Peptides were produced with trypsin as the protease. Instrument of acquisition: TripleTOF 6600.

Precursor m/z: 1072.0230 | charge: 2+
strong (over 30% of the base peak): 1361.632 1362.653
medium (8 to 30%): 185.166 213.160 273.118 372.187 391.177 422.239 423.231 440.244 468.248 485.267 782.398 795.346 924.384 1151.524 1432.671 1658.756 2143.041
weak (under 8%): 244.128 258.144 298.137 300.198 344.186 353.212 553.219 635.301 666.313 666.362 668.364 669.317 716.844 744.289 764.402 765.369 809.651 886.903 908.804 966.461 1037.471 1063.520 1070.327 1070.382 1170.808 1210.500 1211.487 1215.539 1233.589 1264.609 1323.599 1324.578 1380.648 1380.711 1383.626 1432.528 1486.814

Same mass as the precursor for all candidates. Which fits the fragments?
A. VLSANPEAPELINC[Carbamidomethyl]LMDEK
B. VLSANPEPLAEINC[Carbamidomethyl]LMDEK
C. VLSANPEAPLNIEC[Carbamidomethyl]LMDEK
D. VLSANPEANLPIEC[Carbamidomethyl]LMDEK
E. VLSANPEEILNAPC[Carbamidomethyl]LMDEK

Answer: C

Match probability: 99%
Assigned peaks: 185.166 [a(2)+], 213.160 [b(2)+], 258.144 [y(2)-H2O+], 273.118 [internal SAN], 298.137 [internal PEA], 353.212 [b(4)-H2O+], 391.177 [y(3)+], 468.248 [b(5)-NH3+], 485.267 [b(5)+], 635.301 [y(5)+], 716.844 [y(12)++], 764.402 [b(8)-H2O+], 765.369 [b(8)-NH3+], 782.398 [b(8)+], 795.346 [y(6)+], 886.903 [y(15)++], 924.384 [y(7)+], 1037.471 [y(8)+], 1063.520 [parent-NH3++], 1151.524 [y(9)+], 1264.609 [y(10)+], 1361.632 [y(11)+], 1432.671 [y(12)+], 1658.756 [y(14)+]